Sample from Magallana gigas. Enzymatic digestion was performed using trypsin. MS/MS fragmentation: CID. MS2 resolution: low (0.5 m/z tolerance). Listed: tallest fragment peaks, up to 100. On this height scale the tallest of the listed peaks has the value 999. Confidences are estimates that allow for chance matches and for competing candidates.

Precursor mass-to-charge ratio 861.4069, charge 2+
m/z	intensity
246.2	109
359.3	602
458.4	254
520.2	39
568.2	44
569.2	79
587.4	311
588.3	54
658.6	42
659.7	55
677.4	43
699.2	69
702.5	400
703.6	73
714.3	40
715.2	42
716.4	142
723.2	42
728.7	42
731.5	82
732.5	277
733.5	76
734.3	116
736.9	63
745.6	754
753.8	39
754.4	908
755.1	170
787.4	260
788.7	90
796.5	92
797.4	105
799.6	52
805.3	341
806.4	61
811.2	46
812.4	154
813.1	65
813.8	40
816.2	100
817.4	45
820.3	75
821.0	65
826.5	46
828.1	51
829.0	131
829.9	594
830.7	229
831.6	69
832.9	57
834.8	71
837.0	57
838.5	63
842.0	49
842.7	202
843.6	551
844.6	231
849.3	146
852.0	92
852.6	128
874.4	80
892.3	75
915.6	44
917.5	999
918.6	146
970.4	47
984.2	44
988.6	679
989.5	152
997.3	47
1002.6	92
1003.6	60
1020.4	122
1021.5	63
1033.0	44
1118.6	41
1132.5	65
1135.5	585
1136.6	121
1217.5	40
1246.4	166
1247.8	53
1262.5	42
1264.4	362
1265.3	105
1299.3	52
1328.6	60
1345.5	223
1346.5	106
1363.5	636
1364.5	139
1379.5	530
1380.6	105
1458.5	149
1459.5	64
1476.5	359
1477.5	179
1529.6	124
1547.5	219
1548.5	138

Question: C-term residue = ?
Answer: Arginine, R.

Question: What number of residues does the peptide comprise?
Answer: 15 residues.

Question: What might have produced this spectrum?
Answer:
  TLQDEM(ox)ASQDEVIAR: very high, 99%

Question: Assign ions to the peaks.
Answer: 246.2 y2 | 359.3 y3 | 702.5 y6 | 917.5 y8 | 988.6 y9 | 1379.5 y12 | 754.4 y13++ | 734.3 b6 | 805.3 b7 | 892.3 b8 | 1020.4 b9 | 1363.5 b12 | 1476.5 b13 | 1547.5 b14 | 812.4 y7-H2O | 970.4 y9-H2O | 745.6 y13-H2O++ | 716.4 b6-H2O | 787.4 b7-H2O | 874.4 b8-H2O | 1002.6 b9-H2O | 1246.4 b11-H2O | 1345.5 b12-H2O | 1458.5 b13-H2O | 1529.6 b14-H2O | 458.4 y4 or b4 | 587.4 y5 or b5 | 1135.5 y10 or b10 | 1264.4 y11 or b11 | 852.6 precursor-H2O++ | 703.6 y6 13C | 806.4 b7 13C | 918.6 y8 13C | 989.5 y9 13C | 1003.6 b9-H2O 13C | 1021.5 b9 13C | 1346.5 b12-H2O 13C | 1364.5 b12 13C | 1380.6 y12 13C | 1477.5 b13 13C | 1548.5 b14 13C

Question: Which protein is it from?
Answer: Myosin heavy chain, striated muscle (CGI_10025109, K1QRU8), residues 1052 to 1066.

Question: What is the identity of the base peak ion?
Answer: The peak at m/z 917.5 is assigned to y8, which represents the last 8 residues (SQDEVIAR), charge 1+.